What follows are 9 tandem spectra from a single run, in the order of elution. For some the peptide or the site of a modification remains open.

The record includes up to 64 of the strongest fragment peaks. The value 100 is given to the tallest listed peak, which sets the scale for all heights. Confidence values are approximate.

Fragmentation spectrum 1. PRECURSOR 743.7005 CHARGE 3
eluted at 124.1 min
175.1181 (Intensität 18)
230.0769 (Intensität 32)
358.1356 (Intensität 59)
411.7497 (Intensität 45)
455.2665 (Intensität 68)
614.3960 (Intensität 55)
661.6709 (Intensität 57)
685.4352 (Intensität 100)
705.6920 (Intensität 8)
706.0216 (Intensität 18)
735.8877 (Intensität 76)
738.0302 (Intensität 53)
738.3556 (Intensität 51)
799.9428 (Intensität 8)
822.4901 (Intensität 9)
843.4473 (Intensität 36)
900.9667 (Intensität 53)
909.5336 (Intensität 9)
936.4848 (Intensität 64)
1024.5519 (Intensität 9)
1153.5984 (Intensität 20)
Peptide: NDQADSKGFIEDSHANVLLR
Est. probability: 80%
Not ruled out: NDQADSKGFLEDSHANVLLR, probability 15%
These differ only by I and L, which have the same mass.
Matched peaks, assuming the first: 175.12 -> y1, 614.40 -> y5, 685.44 -> y6, 822.49 -> y7, 411.75 -> y7(2+), 909.53 -> y8, 455.27 -> y8(2+), 1024.55 -> y9, 1153.60 -> y10, 735.89 -> y13(2+), 799.94 -> y14(2+), 843.45 -> y15(2+), 900.97 -> y16(2+), 936.48 -> y17(2+), 230.08 -> b2, 358.14 -> b3, 738.03 -> parent-NH3(3+)

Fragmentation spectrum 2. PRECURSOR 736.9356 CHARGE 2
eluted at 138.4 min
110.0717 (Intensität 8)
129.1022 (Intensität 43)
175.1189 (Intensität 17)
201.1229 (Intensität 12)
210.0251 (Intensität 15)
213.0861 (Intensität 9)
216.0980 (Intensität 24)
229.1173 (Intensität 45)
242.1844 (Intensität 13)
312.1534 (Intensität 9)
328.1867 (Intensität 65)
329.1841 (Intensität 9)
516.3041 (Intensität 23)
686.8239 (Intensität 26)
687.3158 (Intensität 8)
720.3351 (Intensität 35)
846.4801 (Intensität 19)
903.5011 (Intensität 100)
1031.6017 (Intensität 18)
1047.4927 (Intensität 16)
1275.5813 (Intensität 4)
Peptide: VEVLKGPAAVLYGR picked at isotope +1
Est. probability: 60%
Not ruled out: VEVIKGPAAVLYGR picked at isotope +1, probability 25%
These differ only by I and L, which have the same mass.
Matched peaks, assuming the first: 175.12 -> y1, 846.48 -> y8, 903.50 -> y9, 1031.60 -> y10, 516.30 -> y10(2+), 229.12 -> b2, 328.19 -> b3, 201.12 -> a2, 242.18 -> int. LK

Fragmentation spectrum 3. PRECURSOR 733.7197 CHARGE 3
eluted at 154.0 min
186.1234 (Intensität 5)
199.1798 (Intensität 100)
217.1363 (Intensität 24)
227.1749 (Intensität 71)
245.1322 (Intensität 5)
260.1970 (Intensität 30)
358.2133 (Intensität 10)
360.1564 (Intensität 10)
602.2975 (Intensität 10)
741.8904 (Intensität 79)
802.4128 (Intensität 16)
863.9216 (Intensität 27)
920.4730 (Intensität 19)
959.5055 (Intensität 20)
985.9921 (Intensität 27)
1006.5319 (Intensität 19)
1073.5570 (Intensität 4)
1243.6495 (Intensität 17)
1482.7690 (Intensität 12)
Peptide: IIMLDEPAAGLNPKETEDLK picked at isotope +2
Est. probability: 65%
Not ruled out: ILMLDEPAAGLNPKETEDLK picked at isotope +2, probability 25%
These differ only by I and L, which have the same mass.
Matched peaks, assuming the first: 260.20 -> y2, 959.51 -> y8, 1073.56 -> y9, 1243.65 -> y11, 1482.77 -> y14, 741.89 -> y14(2+), 863.92 -> y16(2+), 920.47 -> y17(2+), 985.99 -> y18(2+), 227.17 -> b2, 358.21 -> b3, 199.18 -> a2, 217.14 -> int. IM-CO, 245.13 -> int. IM, 360.16 -> int. MLD

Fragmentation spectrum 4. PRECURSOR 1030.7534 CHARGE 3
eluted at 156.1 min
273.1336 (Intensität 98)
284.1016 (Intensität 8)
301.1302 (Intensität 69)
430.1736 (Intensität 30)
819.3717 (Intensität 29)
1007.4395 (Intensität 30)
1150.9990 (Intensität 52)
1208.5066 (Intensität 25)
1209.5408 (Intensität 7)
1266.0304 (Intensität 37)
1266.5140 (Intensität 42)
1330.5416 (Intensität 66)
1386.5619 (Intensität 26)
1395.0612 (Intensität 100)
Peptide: NWEEDDGTEYC(+57.02)TAREDLADAQAVC(+57.02)DR picked at isotope +1
Est. probability: 90%
Modified residues: carbamidomethylation on C11 and carbamidomethylation on C24
Chemical formula: C124H185N37O52S2
Matched intensity: 92%
Bonds covered: 7 of 25
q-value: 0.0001
Matched peaks: 819.37 -> y7, 1007.44 -> y17(2+), 1151.00 -> y20(2+), 1208.51 -> y21(2+), 1266.03 -> y22(2+), 1330.54 -> y23(2+), 1395.06 -> y24(2+), 301.13 -> b2, 430.17 -> b3, 1386.56 -> y24-NH3(2+), 284.10 -> b2-NH3, 273.13 -> a2

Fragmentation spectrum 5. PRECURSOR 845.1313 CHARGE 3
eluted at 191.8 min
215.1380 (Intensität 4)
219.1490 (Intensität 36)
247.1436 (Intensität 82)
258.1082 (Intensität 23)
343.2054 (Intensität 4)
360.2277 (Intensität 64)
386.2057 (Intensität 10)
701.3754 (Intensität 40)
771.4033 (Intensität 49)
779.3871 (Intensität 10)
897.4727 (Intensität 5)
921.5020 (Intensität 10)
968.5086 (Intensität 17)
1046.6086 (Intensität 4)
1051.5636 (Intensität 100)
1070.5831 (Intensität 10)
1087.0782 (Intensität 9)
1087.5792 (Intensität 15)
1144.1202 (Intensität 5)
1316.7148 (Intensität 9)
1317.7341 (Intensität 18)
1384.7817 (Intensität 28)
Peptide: VFLAPYSANGKPLHVQGFLGAFAK picked at isotope +1
Est. probability: 60%
Matched peaks: 1384.78 -> y13, 921.50 -> y18(2+), 1051.56 -> y20(2+), 1087.08 -> y21(2+), 247.14 -> b2, 360.23 -> b3, 219.15 -> a2, 1087.58 -> y21(2+) iso1

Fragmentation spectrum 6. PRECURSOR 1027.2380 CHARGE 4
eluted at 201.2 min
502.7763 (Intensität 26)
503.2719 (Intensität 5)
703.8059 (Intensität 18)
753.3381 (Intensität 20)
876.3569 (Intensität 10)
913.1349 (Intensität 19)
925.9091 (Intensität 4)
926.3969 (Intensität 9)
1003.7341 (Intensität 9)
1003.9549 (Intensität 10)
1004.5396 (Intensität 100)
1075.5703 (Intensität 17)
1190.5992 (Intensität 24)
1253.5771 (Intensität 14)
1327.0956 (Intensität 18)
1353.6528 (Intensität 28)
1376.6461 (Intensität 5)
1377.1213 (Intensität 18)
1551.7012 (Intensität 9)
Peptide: AKYHGYDNEQEAVMDVVNGKADAFVYDAPYNVVAVDK picked at isotope +1
Est. probability: 80%
Not ruled out: AKYHGYDNEQEAVMDVVN(+0.98)GKADAFVYDAPYNVVAVDK, probability 10%
Either deamidation, or the instrument picked a heavier isotope.
Matched peaks, assuming the first: 1004.54 -> y9, 502.78 -> y9(2+), 1075.57 -> y10, 1190.60 -> y11, 1353.65 -> y12, 703.81 -> b12(2+), 753.34 -> b13(2+), 876.36 -> b15(2+), 925.91 -> b16(2+), 1253.58 -> b23(2+), 1327.10 -> b24(2+), 1376.65 -> b25(2+)

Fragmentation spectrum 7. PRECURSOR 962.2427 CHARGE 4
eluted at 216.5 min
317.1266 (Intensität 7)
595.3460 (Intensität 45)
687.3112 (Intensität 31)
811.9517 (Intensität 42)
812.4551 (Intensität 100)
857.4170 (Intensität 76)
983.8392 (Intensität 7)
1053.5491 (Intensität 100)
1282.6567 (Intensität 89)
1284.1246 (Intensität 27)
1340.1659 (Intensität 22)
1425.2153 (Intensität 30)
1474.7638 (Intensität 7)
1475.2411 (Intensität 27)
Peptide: ALADC(+57.02)GVPLVGLDPAMTLVYRQEYQKVPGLEGC(+57.02)PK picked at isotope +1
Est. probability: 60%
Matched peaks: 857.42 -> y8, 1282.66 -> y22(2+), 1340.17 -> y23(2+), 1425.22 -> y25(2+), 1474.76 -> y26(2+), 687.31 -> b7, 1053.55 -> b11, 317.13 -> int. C(+57.02)GV, 595.35 -> int. PLVGLD

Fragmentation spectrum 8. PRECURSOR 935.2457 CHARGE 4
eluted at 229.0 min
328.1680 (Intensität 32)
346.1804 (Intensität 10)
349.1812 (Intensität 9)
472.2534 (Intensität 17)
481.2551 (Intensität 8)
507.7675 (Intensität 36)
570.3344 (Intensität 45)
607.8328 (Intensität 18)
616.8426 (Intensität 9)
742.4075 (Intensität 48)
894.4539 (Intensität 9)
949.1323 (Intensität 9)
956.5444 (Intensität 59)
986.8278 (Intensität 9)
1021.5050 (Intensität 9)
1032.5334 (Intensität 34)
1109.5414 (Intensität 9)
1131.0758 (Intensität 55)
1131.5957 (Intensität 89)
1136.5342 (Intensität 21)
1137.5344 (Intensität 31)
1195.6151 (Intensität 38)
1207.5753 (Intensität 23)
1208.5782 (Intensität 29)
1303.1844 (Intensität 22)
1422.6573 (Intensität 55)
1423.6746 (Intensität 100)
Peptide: RYAELNLTAVTLEGDAVLHTGFGNHVTLPIEVER picked at isotope +3
Est. probability: 60%
Matched peaks: 742.41 -> y6, 956.54 -> y8, 1131.08 -> y21(2+), 1195.62 -> y22(2+), 481.26 -> b8(2+), 1032.53 -> b9, 1131.60 -> b10, 616.84 -> b11(2+), 894.45 -> y16-H2O(2+), 472.25 -> b8-H2O(2+), 507.77 -> b9-H2O(2+), 607.83 -> b11-H2O(2+)

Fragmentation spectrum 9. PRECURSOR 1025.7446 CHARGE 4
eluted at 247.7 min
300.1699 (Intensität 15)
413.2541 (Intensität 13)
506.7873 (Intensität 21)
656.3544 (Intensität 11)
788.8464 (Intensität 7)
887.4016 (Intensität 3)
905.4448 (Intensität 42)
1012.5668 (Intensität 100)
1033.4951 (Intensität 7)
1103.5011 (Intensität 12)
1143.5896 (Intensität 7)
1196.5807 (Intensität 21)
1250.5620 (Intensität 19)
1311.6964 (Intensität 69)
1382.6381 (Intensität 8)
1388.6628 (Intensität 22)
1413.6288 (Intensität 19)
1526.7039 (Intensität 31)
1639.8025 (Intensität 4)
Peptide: KMTEEQQDIFYYITVM(+15.99)NESYQQPAMPAGVEEGIIK picked at isotope +3
Est. probability: 55%
Matched peaks: 1012.57 -> y10, 506.79 -> y10(2+), 1143.59 -> y11, 1311.70 -> y13, 656.35 -> y13(2+), 1103.50 -> b9, 1250.56 -> b10, 1413.63 -> b11, 788.85 -> b12(2+), 887.40 -> b14-NH3(2+)

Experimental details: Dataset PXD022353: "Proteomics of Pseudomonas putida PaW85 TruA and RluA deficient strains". In terms of species, the sample is from Pseudomonas putida KT2440. Sample details: strain: PaW85 (KT2440 isogenic); material: whole cells; genotype: rluA deletion; medium: M9 glucose + casamino acids; time: mid-log phase. Enzyme: trypsin. Run on LTQ Orbitrap XL.